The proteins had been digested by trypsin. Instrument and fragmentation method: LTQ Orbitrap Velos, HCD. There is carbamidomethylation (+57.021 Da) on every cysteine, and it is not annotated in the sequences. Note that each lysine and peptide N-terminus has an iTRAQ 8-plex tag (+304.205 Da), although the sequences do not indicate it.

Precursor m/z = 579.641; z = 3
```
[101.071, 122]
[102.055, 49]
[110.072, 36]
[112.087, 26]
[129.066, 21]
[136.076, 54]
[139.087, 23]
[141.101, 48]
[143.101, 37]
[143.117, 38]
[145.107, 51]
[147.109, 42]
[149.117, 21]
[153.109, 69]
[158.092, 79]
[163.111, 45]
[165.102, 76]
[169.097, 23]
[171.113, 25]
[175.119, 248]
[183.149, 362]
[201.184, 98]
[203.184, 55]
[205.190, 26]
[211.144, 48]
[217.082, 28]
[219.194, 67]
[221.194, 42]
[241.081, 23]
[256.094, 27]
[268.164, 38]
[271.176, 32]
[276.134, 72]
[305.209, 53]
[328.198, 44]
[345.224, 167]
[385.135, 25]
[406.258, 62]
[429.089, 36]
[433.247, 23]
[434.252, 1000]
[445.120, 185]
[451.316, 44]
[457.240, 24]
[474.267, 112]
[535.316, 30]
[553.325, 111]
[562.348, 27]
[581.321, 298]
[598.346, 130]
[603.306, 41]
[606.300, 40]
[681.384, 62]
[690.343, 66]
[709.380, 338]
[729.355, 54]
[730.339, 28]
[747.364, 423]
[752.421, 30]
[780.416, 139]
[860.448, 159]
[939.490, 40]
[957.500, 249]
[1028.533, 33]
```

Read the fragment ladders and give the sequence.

The precursor, m/z 579.641 with charge state 3+, has neutral mass 1735.901 Da.

y series, C-terminal end first, starting from the mass of water plus a proton (19.018):
y1 175.119: +156.101 = R
y3 345.224: +170.105 = a gap, perhaps A + V, or G + L/I
y4 474.267: +129.043 = E
y5 603.306: +129.039 = E
y6 690.343: +87.037 = S
y7 747.364: +57.021 = G
y8 860.448: +113.084 = L/I
y9 957.500: +97.052 = P
y10 1028.533: +71.033 = A
From the last y ion to the intact peptide (MH+): 708.38 = a gap that this step does not resolve

The b series goes from the N-terminus, and its starting value is a proton (1.007):
b1 434.252: +433.245 = E with the terminal +304.21
b2 581.321: +147.069 = F
b3 709.380: +128.059 = Q
b4 780.416: +71.036 = A

What the steps support is EFQAPLGSEE{170.105}R; they leave the rest open. Each L may be isoleucine.

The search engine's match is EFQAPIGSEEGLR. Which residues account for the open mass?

- GL: calculated 170.106, observed 170.105
Its calculated mass is 1735.905 Da, and the precursor gives 1735.901.

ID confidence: confident
What each peak is: 101.071 -> imm Q, 102.055 -> imm E, 112.087 -> imm R-17, 141.101 -> int. AP-28, 143.117 -> int. IG-28, 158.092 -> y1-17, 169.097 -> int. AP, 171.113 -> int. IG, 175.119 -> y1, 183.149 -> int. PI-28, 211.144 -> int. PI, 217.082 -> int. SE, 268.164 -> int. PIG, 271.176 -> y2-17, 276.134 -> int. FQ, 305.209 -> intact tag, 328.198 -> y3-17, 345.224 -> y3, 406.258 -> a1, 434.252 -> b1, 457.240 -> y4-17, 474.267 -> y4, 553.325 -> a2, 581.321 -> b2, 603.306 -> y5, 681.384 -> a3, 690.343 -> y6, 709.380 -> b3, 729.355 -> y7-18, 730.339 -> y7-17, 747.364 -> y7, 752.421 -> a4, 780.416 -> b4, 860.448 -> y8, 939.490 -> y9-18, 957.500 -> y9, 1028.533 -> y10